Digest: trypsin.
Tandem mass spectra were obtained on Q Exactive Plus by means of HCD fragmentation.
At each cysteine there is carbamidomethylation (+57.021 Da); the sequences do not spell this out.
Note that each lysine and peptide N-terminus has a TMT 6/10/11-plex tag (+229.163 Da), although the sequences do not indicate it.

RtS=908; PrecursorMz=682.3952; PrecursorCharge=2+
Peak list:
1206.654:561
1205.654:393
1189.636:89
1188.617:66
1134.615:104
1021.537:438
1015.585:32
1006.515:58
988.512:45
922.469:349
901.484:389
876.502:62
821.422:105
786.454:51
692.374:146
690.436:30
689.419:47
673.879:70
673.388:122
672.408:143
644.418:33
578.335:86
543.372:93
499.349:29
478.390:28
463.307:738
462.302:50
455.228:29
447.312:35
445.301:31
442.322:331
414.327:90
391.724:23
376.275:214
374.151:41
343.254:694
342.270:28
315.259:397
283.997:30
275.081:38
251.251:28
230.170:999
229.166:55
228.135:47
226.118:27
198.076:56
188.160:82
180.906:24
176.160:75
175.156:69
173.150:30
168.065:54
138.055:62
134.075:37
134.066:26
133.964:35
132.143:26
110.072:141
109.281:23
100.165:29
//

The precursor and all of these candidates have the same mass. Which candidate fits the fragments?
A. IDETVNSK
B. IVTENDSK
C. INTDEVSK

IVTENDSK, listed as B.

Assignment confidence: near certain, 99%
Peak assignments:
mz,ion
230.170,cleaved tag
315.259,a1
343.254,b1
376.275,y1
414.327,a2
442.322,b2
445.301,y2-H2O
463.307,y2
543.372,b3
578.335,y3
644.418,a4
672.408,b4
673.388,parent-H2O^2
673.879,parent-NH3^2
692.374,y4
786.454,b5
821.422,y5
901.484,b6
922.469,y6
988.512,b7
1021.537,y7